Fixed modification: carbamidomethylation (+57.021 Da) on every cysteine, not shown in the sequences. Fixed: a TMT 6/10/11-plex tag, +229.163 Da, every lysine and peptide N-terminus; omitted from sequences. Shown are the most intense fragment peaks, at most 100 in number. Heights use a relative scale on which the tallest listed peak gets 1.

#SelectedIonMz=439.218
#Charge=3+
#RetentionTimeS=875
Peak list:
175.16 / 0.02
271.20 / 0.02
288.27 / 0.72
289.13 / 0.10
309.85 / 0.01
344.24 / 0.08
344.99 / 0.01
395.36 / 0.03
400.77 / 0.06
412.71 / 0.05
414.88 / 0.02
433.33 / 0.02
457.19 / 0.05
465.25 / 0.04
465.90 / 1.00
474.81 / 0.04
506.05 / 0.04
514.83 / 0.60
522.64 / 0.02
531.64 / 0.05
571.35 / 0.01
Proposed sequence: RTMS(ph)QDLR
Certainty: 90%
Other contenders: RT(ph)MSQDLR, 5%
Same sequence; the site is what is uncertain.
PTMs: phosphorylation on S4
Matched intensity: 82%
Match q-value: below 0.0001
Protein: Rho GTPase-activating protein 25 (ARHGAP25, P42331)
Position in protein: 484-491
Protein's organism: Homo sapiens
Order not shown by the fragments: R1-D6
Explained peaks, assuming the first: 175.16 y(1), 288.27 y(2), 344.24 b(4)-H3PO4^2, 433.33 parent-H2O^3, 465.90 y(7)^2 or b(6)-H3PO4^2, 514.83 b(6)^2

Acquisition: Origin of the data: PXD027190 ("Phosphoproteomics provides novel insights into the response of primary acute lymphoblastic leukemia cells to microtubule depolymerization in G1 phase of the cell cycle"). Organism of origin: Homo sapiens. RIPA lysis, FASP trypsin/LysC digestion, TMT10-plex labelling, TiO2 and Fe-NTA phosphopeptide enrichment, basic pH RP fractionation into 18 super-fractions, nanoLC C18, Orbitrap Fusion Lumos SPS-MS3. Sample details: strain: ALL-5 primary acute lymphoblastic leukemia cells; material: cells (G1 phase, elutriated); health: acute lymphoblastic leukemia; medium: Iscove's Modified Dulbecco's Medium with supplements; extract: phosphopeptide enriched (TiO2 and Fe-NTA). The proteins were cleaved with trypsin. Source instrument: Orbitrap Fusion Lumos. Low-resolution MS/MS; allow 0.5 m/z on fragment masses.